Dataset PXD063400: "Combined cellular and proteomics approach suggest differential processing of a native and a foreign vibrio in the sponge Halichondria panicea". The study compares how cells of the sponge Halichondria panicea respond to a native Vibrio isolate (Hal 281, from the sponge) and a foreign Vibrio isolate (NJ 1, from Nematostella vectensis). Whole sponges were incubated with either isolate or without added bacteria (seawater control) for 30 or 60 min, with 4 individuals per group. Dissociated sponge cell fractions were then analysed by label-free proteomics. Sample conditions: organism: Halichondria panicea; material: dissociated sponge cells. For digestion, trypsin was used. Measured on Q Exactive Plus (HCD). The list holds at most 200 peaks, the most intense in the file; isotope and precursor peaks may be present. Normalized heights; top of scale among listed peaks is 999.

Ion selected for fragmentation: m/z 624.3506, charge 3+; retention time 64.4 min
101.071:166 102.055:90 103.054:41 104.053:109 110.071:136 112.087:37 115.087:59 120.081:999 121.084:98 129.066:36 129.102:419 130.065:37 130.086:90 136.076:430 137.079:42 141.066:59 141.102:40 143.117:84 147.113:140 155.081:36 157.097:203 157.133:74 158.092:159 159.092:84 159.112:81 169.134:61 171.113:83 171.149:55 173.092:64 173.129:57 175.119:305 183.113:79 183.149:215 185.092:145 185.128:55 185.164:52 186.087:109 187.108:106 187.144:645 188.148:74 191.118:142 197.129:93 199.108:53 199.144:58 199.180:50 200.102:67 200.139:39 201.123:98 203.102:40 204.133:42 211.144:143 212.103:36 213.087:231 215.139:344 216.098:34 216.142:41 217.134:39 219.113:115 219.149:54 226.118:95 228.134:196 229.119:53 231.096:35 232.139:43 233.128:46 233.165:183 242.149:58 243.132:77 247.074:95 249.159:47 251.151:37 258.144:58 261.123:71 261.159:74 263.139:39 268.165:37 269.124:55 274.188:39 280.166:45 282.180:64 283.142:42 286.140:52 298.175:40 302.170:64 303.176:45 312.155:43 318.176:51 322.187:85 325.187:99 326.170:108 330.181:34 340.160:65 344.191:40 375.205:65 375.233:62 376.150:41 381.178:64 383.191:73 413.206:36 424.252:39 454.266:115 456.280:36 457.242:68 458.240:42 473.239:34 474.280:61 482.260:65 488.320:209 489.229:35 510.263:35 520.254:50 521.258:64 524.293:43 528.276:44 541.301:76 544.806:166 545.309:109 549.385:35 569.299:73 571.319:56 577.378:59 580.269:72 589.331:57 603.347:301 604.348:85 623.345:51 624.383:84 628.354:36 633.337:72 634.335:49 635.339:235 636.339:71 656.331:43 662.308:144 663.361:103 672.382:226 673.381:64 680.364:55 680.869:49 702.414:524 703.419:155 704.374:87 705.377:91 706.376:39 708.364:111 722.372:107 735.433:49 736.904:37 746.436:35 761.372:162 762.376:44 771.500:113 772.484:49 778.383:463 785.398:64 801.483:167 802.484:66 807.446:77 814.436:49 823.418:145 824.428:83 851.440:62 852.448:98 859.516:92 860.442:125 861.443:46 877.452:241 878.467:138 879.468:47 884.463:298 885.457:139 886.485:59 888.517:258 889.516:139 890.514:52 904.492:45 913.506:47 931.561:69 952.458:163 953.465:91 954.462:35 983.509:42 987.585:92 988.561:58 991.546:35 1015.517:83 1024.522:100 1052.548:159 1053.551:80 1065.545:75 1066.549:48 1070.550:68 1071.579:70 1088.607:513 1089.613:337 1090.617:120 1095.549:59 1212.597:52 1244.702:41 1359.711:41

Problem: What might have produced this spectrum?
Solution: AFRVPTPDVSVVDLTVR
Confidence: very strong

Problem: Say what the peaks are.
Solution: 175.12 y1, 274.19 y2, 375.23 y3, 488.32 y4, 603.35 y5, 702.41 y6, 801.48 y7, 888.52 y8, 987.59 y9, 219.11 b2, 474.28 b4, 672.38 b6, 884.46 b8, 1070.55 b10, 158.09 y1-NH3, 1052.55 b10-H2O, 191.12 a2, 280.17 int. VPT-H2O, 298.18 int. VPT, 312.16 int. PDV, 413.21 int. TPDV, 112.09 imm. R-NH3, 120.08 imm. F, 121.08 imm. F isotope, 604.35 y5 isotope, 673.38 b6 isotope, 703.42 y6 isotope, 802.48 y7 isotope, 889.52 y8 isotope, 890.51 y8 2nd isotope, 1053.55 b10-H2O isotope

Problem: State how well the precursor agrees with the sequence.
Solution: Compared with the calculated m/z (624.3510), the error amounts to -0.7 ppm.